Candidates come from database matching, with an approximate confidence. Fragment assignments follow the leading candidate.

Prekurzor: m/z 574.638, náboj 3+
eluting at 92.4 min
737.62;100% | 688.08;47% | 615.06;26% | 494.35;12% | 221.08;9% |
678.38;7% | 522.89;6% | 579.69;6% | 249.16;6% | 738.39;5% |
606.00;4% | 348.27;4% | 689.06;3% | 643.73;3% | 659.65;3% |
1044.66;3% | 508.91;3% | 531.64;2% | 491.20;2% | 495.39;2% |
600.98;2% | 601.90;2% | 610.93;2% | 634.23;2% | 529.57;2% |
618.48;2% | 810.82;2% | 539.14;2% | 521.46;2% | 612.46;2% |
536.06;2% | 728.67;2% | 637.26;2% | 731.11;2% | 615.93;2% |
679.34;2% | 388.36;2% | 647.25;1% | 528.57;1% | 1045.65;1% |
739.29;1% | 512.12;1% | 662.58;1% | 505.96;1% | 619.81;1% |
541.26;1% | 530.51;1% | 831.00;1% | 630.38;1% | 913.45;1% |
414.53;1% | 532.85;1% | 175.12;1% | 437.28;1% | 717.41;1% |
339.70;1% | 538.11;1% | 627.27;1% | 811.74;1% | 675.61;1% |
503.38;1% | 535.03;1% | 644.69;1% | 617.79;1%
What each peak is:
a2+	221.08
b2+	249.16
b3+	348.27
y4+	494.35
y4+ 13C	495.39
b10++	522.89
b11++	579.69
b12-H2O++	606.00
b12++	615.06
b13++	643.73
y12++	659.65
y6+	678.38
y6+ 13C	679.34
y13++	688.08
y14++	737.62
b10+	1044.66
b10+ 13C	1045.65
Assignment: TFVGDRPTGILAGFDR, 99%
Modifications: none
Formula: C77H120N22O23
Share of listed intensity explained: 76%
Cleavages seen: 7 of 15
Measured neutral mass: 1720.892 Da

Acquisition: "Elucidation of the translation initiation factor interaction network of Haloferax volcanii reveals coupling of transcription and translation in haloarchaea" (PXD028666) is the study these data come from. The sample under study is from Haloferax volcanii. Sample conditions: material: cytoplasmic extract, nickel affinity eluate; extract: His6-tag co-affinity isolation, tryptic digest. Enzyme used for proteolysis: trypsin. Instrument used: LTQ Orbitrap Velos. Fragmentation used: CID. Fragments were measured at unit resolution, so match them within 0.5 m/z.